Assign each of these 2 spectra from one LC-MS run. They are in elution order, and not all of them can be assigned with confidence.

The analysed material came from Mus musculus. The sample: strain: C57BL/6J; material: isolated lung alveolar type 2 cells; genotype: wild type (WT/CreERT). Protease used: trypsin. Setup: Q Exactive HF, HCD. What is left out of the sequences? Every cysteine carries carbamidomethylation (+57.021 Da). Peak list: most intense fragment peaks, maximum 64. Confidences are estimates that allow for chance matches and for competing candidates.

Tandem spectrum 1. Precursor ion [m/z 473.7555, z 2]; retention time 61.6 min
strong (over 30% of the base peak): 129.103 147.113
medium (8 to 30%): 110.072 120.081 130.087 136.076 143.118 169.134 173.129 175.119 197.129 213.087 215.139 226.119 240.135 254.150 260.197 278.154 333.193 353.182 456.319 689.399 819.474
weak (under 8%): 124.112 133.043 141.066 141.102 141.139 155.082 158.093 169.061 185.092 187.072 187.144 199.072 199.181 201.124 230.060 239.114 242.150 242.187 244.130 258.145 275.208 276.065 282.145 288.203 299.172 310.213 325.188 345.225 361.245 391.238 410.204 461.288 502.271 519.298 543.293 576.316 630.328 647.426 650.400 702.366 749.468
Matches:
1. EGLQQLMK 0.95
Precursor error: +1.2 ppm
Protein match: Protein Niban 1 (Niban1, Q3UW53)
Identified fragments: y1-H2O at 129.103, y1-NH3 at 130.087, y1 at 147.113, b2-H2O at 169.061, b2 at 187.072, y2 at 278.154, b3-H2O at 282.145, y3 at 391.238, b4-H2O at 410.204, y4-NH3 at 502.271, y4 at 519.298, y5-NH3 at 630.328

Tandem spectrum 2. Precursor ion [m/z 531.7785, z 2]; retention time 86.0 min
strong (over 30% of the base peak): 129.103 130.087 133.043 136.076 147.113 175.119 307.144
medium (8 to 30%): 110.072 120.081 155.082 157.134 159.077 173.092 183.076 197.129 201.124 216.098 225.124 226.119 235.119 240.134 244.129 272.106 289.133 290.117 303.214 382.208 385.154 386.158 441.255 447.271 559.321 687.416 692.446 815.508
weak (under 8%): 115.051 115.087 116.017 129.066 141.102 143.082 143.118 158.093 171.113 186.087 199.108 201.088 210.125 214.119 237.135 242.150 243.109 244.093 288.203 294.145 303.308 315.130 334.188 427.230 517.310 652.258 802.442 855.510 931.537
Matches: unidentified